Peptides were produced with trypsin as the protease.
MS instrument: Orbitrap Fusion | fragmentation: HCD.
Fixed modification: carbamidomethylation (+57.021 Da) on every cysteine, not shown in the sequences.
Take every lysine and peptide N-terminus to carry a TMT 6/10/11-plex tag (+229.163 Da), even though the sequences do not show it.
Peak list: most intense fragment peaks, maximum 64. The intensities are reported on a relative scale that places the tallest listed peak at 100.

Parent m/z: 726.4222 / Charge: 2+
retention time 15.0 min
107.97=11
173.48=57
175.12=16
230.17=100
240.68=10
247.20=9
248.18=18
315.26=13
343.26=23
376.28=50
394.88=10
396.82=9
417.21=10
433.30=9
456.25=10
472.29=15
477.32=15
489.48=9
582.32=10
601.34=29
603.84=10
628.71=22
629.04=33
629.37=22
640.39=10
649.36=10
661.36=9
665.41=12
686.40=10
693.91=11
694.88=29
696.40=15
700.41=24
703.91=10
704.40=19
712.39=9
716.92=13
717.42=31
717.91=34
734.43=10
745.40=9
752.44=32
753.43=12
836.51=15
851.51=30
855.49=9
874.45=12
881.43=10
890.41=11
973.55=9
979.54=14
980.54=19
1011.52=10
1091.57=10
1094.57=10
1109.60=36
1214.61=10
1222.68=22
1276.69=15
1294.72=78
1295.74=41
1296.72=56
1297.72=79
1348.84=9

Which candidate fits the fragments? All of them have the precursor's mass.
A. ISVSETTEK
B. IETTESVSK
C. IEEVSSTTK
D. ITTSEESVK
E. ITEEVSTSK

Choice C, IEEVSSTTK.

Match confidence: very strong, 99%
Fragment assignments:
cleaved tag: 230.17
a1: 315.26
b1: 343.26
y1: 376.28
b2: 472.29
y2: 477.32
b3: 601.34
y4: 665.41
b4: 700.41
precursor-H2O 2+: 717.42
precursor-NH3 2+: 717.91
y5-H2O: 734.43
y5: 752.44
y6: 851.51
y7: 980.54
y8-H2O: 1091.57
y8: 1109.60